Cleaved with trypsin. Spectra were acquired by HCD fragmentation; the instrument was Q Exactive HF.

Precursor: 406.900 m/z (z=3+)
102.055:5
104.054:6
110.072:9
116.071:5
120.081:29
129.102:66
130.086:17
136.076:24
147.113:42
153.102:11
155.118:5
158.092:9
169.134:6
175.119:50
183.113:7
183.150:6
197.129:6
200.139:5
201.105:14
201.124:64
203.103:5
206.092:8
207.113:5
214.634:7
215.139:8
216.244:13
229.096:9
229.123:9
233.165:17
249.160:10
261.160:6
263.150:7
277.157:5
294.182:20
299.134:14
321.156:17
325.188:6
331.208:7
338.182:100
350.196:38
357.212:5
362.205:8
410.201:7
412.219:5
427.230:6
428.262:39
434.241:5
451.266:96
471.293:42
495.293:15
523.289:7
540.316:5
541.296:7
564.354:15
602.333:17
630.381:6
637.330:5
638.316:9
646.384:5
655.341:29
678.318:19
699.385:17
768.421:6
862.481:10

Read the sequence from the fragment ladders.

Precursor at m/z 406.900 and 3+, hence neutral mass 1217.678 Da.

For the y series, read from the C-terminus and start from water plus a proton (19.018):
y1 175.119: +156.101 = R
y2 338.182: +163.063 = Y
y3 451.266: +113.084 = L/I
y4 564.354: +113.088 = L/I
y(n) 862.481: +298.127 = a gap (residues unknown)
From the last y ion to the whole peptide (MH+): 356.20 = a gap (residues unknown)

b ladder (N-terminus first), start = proton (1.007):
b2 229.123: +228.116 = a gap that may be D + L/I, or E + V (this step gives no order)
b3 357.212: +128.089 = K
b5 541.296: +184.084 = a gap that may be P + S (this step gives no order)
b6 655.341: +114.045 = N
b7 768.421: +113.080 = L/I
Subtracting water and the last b ion from MH+: 432.25 = a gap (residues unknown)

Partial sequence: {228.116}K{184.084}NLLYR. L is written for L/I.

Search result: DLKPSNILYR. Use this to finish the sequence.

The gap of 228.116 is DL, calculated 228.111.
The gap of 184.084 is PS, calculated 184.085.
Whole peptide: calculated 1217.677 Da, measured 1217.678.

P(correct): 0.99
Annotated peaks: 175.119 y(1), 338.182 y(2), 451.266 y(3), 564.354 y(4), 862.481 y(7), 229.123 b(2), 357.212 b(3), 541.296 b(5), 655.341 b(6), 768.421 b(7), 158.092 y(1)-NH3, 321.156 y(2)-NH3, 434.241 y(3)-NH3, 523.289 b(5)-H2O, 637.330 b(6)-H2O, 638.316 b(6)-NH3, 201.124 a(2), 249.160 int. LY-CO, 277.157 int. LY, 299.134 int. PSN, 412.219 int. PSNI, 427.230 int. KPSN, 136.076 imm Y